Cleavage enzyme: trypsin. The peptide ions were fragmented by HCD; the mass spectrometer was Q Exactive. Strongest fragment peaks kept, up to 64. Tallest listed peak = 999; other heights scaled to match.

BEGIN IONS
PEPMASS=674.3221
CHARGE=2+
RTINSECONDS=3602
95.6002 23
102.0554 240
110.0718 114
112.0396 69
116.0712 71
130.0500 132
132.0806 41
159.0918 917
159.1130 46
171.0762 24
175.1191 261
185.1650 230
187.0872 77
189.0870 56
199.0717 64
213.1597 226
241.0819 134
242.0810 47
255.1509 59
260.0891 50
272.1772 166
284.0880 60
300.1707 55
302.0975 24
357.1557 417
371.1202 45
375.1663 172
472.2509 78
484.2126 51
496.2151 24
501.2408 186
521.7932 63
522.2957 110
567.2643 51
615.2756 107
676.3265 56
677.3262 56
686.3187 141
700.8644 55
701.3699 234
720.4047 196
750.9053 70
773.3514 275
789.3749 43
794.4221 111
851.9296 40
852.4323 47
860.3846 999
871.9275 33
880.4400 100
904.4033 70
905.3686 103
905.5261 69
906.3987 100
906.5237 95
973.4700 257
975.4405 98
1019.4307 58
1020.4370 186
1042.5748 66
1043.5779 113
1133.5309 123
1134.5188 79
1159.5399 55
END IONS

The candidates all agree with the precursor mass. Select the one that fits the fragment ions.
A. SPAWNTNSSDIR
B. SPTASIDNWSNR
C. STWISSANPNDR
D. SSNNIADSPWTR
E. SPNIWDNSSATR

C. A count of matched b and y ions gives 1 for A, 2 for B, 9 for C, 1 for D and 1 for E.

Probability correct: 99%
Marked peaks: 159.0918 [imm(W)], 171.0762 [b_2-H2O], 175.1191 [y_1], 189.0870 [b_2], 272.1772 [internal WI-CO], 300.1707 [internal WI], 357.1557 [b_3-H2O], 375.1663 [b_3], 484.2126 [y_4-NH3], 501.2408 [y_4], 686.3187 [y_6], 773.3514 [y_7], 860.3846 [y_8], 973.4700 [y_9], 1159.5399 [y_10]